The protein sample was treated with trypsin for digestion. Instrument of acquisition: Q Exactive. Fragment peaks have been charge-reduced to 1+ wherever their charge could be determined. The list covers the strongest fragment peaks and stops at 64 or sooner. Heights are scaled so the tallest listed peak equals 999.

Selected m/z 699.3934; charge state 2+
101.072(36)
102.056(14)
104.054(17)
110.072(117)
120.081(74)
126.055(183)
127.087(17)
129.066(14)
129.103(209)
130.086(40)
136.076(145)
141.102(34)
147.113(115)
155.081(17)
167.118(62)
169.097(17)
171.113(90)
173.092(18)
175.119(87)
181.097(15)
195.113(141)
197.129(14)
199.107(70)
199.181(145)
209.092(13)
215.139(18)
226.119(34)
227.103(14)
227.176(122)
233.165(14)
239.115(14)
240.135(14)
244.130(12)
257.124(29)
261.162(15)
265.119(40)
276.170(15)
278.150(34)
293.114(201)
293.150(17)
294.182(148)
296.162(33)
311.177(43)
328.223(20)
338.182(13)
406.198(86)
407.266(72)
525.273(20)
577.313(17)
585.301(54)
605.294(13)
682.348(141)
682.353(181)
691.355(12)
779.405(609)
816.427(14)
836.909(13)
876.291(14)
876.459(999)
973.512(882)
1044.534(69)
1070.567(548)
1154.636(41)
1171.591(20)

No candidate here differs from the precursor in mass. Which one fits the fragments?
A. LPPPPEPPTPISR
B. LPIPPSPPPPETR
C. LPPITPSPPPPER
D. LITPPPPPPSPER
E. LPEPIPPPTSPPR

Candidate D. How many b and y ions does each candidate match? 1 for A, 2 for B, 3 for C, 9 for D and 1 for E.

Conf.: confident
Matched peaks:
102.056 E immonium
167.118 PP-CO internal
171.113 TP-CO internal
175.119 y1
181.097 TP-H2O internal
195.113 PP internal
197.129 IT-H2O internal
199.107 TP internal
199.181 a2
209.092 PE-H2O internal
215.139 IT internal
227.103 PE internal
227.176 b2
278.150 TPP-H2O internal
296.162 TPP internal
328.223 b3
407.266 b4-H2O
585.301 y5
605.294 PPPSPE internal
682.353 y6
779.405 y7
876.459 y8
973.512 y9
1070.567 y10